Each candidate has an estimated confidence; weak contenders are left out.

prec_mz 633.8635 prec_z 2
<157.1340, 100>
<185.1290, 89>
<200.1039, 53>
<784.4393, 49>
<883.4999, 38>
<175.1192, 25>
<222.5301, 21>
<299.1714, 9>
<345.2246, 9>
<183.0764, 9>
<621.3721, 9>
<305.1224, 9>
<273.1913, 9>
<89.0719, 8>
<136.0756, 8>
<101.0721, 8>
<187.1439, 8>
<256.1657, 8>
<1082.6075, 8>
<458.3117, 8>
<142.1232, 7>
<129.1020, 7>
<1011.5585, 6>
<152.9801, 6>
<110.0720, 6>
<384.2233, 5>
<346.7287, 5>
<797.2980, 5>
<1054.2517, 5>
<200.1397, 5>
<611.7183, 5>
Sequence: ALAQVYYLAVR (almost certain, 99%)
Formula: C60H95N15O15 | Intensity explained: 79% | Backbone bonds with an ion: 8 of 10 | Protein: Secretory phospholipase A2 (SMACR_09519, A0A8S8ZV95) | Location: 131-141 | Protein's organism: Sordaria macrospora | Precursor neutral mass: 1265.712 Da
Peak annotations: 175.1192 y_1 | 345.2246 y_3 | 458.3117 y_4 | 621.3721 y_5 | 784.4393 y_6 | 883.4999 y_7 | 1011.5585 y_8 | 1082.6075 y_9 | 185.1290 b_2 | 256.1657 b_3 | 384.2233 b_4 | 157.1340 a_2 | 200.1039 AQ internal | 299.1714 AQV internal | 101.0721 imm(Q) | 136.0756 imm(Y)

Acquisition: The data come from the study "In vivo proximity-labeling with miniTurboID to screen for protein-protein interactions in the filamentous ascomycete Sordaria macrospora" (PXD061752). Species: Sordaria macrospora. Sample conditions: material: mycelium, biotin affinity-enriched proteins; medium: Biomalt maize medium. Digestion enzyme: trypsin. The instrument used was Q Exactive HF. Multiply charged fragments may be listed at their singly charged m/z, since the data were charge-deconvoluted.